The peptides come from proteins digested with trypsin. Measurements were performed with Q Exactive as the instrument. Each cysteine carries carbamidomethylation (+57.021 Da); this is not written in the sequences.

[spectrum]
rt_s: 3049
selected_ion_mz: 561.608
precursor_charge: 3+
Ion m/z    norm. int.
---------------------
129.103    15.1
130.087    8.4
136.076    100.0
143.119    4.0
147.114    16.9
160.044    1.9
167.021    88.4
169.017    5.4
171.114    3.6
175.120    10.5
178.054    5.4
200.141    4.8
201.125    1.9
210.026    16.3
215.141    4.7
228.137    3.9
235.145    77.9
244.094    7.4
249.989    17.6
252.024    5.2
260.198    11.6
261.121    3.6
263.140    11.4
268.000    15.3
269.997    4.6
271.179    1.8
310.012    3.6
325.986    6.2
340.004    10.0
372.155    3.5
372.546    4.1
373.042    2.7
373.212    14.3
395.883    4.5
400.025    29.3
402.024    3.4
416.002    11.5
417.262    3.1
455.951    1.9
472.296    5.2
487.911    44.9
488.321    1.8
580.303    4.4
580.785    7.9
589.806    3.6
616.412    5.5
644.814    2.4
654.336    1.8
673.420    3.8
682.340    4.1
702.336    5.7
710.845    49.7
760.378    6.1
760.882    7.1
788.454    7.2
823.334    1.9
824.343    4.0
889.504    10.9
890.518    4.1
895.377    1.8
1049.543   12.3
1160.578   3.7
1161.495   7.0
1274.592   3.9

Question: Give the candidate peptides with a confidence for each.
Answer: YVGGEQCTGDKEVLK
Certainty: 99%

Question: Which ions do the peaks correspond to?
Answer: [(147.11, "y1"), (260.20, "y2"), (616.41, "y5"), (788.45, "y7"), (889.50, "y8"), (1049.54, "y9"), (682.34, "y12++"), (710.85, "y13++"), (760.38, "y14++"), (263.14, "b2"), (895.38, "b8"), (129.10, "y1-H2O"), (130.09, "y1-NH3"), (1160.58, "y10-NH3"), (580.30, "y10-H2O++"), (580.79, "y10-NH3++"), (644.81, "y11-H2O++"), (702.34, "y13-NH3++"), (235.15, "a2"), (244.09, "int(GGE)"), (372.16, "int(GGEQ)"), (136.08, "Y immonium"), (760.88, "y14++ 13C")]

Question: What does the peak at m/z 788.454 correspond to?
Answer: For m/z 788.454, the assignment is y7: the last 7 residues (GDKEVLK), charge 1+.

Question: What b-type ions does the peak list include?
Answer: b2 and b8.